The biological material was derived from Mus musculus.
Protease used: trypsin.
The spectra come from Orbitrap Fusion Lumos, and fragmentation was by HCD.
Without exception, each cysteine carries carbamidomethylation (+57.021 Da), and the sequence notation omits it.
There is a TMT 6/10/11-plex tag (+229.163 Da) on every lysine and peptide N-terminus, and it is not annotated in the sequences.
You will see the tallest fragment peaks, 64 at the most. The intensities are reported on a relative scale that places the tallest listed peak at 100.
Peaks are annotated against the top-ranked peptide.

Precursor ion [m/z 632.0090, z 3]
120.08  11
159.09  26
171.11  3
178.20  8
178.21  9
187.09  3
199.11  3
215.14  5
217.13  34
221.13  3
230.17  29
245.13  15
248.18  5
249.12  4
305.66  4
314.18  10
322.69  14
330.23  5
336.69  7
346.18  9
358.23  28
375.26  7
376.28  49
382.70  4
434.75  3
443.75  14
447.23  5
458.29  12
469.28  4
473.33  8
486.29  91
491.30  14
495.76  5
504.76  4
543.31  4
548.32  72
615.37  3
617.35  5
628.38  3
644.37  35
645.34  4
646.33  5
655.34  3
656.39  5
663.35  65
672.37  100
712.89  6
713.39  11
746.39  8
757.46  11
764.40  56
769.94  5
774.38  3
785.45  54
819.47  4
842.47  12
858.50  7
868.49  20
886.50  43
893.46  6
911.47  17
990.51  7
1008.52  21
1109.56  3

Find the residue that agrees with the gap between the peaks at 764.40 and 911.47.
gap=147.07; residue=phenylalanine (F); residue mass=147.07

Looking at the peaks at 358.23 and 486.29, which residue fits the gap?
The residue matching the gap of 128.06 is glutamine (Q), residue mass 128.06.

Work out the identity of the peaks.
376.28 [y1], 491.30 [y2], 548.32 [y3], 663.35 [y4], 764.40 [y5], 382.70 [y5(2+)], 911.47 [y6], 1008.52 [y7], 504.76 [y7(2+)], 1109.56 [y8], 358.23 [b1], 486.29 [b2], 672.37 [b3], 785.45 [b4], 886.50 [b5], 645.34 [y4-18], 646.33 [y4-17], 746.39 [y5-18], 893.46 [y6-18], 447.23 [y6-18(2+)], 990.51 [y7-18], 495.76 [y7-18(2+)], 655.34 [b3-17], 868.49 [b5-18], 330.23 [a1], 458.29 [a2], 644.37 [a3], 757.46 [a4], 858.50 [a5], 171.11 [int. TP-28], 199.11 [int. TP], 215.14 [int. IT], 217.13 [int. PF-28], 221.13 [int. FT-28], 245.13 [int. PF], 249.12 [int. FT], 346.18 [int. TPF], 120.08 [F immonium], 159.09 [W immonium], 230.17 [whole tag]

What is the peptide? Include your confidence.
QQWITPFTN[+0.9840]GDK (confidence 99%)

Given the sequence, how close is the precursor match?
The theoretical value, m/z 632.0085, yields a relative error of +0.7 ppm.

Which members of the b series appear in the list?
b1, b2, b3, b4 and b5.